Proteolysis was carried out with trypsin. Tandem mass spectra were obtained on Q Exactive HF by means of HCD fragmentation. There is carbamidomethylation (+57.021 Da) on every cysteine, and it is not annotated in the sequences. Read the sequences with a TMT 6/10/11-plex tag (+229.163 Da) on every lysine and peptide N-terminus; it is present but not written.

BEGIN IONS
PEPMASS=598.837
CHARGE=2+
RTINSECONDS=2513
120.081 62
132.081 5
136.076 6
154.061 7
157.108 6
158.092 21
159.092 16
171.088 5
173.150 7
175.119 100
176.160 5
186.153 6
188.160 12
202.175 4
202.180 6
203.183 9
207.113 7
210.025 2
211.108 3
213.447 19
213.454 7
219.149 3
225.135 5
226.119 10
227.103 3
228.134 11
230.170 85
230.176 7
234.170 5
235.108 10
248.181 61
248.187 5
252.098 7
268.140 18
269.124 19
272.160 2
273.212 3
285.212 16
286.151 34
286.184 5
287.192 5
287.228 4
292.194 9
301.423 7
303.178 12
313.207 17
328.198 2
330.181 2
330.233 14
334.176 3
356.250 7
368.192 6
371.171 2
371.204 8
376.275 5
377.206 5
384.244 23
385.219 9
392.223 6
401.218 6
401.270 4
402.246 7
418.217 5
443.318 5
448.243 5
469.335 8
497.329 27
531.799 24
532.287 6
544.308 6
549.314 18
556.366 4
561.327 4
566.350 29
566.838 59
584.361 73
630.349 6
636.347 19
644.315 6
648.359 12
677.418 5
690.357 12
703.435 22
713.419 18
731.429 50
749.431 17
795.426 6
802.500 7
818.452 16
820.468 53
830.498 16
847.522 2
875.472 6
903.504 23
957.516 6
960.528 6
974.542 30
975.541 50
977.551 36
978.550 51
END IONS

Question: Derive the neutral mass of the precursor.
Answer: Neutral mass: 1195.659 Da; formula: (m/z − 1.00728) × 2.

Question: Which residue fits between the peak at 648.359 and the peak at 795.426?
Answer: A difference of 147.067 is observed; it matches phenylalanine (F), residue mass 147.068.

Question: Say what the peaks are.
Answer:
120.081 immonium F
157.108 y1-H2O
158.092 y1-NH3
175.119 y1
230.170 cleaved tag
272.160 int(ALS)
286.151 y2-NH3
303.178 y2
334.176 int(SFV)
377.206 b1
384.244 b2-CH4SO
385.219 y3-NH3
402.246 y3
448.243 b2
497.329 b3-CH4SO
532.287 y4-NH3
549.314 y4
561.327 b3
566.838 p-CH4SO++
584.361 b4-CH4SO
630.349 b4-H2O
636.347 y5
648.359 b4
731.429 b5-CH4SO
749.431 y6
795.426 b5
820.468 y7
830.498 b6-CH4SO

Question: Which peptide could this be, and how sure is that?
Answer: M[Oxidation]ALSFVQR, 0.99

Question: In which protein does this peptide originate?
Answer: COP9 signalosome complex subunit 1 (Gps1, Q99LD4), residues 61 to 68.

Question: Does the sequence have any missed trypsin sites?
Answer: No.

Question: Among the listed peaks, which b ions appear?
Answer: b1, b2, b3, b4 and b5.